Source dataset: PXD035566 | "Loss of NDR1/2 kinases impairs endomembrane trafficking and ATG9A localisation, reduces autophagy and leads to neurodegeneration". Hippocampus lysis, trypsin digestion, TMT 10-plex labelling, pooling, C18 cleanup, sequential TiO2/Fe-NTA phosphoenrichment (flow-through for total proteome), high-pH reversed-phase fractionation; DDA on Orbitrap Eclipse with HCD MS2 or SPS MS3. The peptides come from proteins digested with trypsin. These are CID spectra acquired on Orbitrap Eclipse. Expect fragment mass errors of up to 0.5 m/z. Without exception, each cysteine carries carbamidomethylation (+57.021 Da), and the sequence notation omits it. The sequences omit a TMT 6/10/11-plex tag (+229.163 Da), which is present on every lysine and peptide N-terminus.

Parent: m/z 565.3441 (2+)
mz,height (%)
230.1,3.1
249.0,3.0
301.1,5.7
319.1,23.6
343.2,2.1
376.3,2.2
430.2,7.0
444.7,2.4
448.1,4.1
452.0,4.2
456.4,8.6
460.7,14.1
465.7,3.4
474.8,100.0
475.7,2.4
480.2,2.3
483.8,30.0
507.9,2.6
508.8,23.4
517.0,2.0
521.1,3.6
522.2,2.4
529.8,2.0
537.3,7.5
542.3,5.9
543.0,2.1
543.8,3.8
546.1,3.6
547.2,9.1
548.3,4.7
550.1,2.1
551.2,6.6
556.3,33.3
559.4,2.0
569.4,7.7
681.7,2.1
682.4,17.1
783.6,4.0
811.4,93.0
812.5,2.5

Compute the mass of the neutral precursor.
1128.674 Da. Working: subtract the proton mass 1.00728 from the m/z, then multiply by 2.

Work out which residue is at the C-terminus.
Tyrosine (Y)

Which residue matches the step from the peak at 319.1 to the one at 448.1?
Between the peaks lies a gap of 129.0, matching glutamate (E), for which the residue mass is 129.0.

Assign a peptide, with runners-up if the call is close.
LIILEHY (prob. 0.99)

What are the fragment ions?
y(2) (319.1), y(3) (448.1), b(1) (343.2), b(2) (456.4), b(3) (569.4), b(4) (682.4), b(5) (811.4), b(6)²⁺ (474.8), y(2)-H2O (301.1), y(3)-H2O (430.2), precursor-H2O²⁺ (556.3), b(5) iso1 (812.5)

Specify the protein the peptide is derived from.
Glucosamine-6-phosphate deaminase 1 (Gnpda1, O88958), residues 3 to 9.

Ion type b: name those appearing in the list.
b1, b2, b3, b4, b5 and b6.

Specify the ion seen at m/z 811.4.
Ion: b(5). m/z: 811.4. Corresponds to the first 5 residues (LIILE), charge 1+.